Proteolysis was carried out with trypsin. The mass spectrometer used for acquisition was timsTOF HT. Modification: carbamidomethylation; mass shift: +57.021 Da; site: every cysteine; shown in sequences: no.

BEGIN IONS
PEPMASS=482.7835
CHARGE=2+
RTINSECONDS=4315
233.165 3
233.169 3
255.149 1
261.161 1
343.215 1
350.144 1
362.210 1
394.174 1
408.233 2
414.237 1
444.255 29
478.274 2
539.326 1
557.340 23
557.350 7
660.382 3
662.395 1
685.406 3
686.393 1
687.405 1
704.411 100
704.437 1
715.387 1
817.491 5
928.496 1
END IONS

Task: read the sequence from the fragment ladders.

The 2+ precursor at m/z 482.7835 corresponds to a neutral mass of 963.552 Da.

y fragments, read from the C-terminus, starting with one water and one proton (19.018):
y? 343.215: +324.197 = a gap of unknown composition
y? 444.255: +101.040 = T
y? 557.340: +113.085 = L/I
y? 704.411: +147.071 = F
y? 817.491: +113.080 = L/I
The whole peptide (MH+) lies 147.07 above the last y ion, matching F

b series, read from the N-terminus, starting from a proton (1.007):
b2 261.161: +260.154 = tentatively F + L/I, order unknown
b3 408.233: +147.072 = F

Combined: FLFLT{324.197}. These steps give only the mass of each gap. Any L could be I.

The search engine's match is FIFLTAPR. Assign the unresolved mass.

APR weighs 324.191, for the gap of 324.197.
Calculated mass 963.554 Da; observed 963.552 Da.

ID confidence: very high, 99%
What each peak is: y6 at 704.411, y4 at 444.255, y5 at 557.340, y7 at 817.491, a2 at 233.165, b3 at 408.233, b2 at 261.161, y2-NH3 at 255.149, y3 at 343.215, y5-H2O at 539.326, y6-H2O at 686.393, int(FLT) at 362.210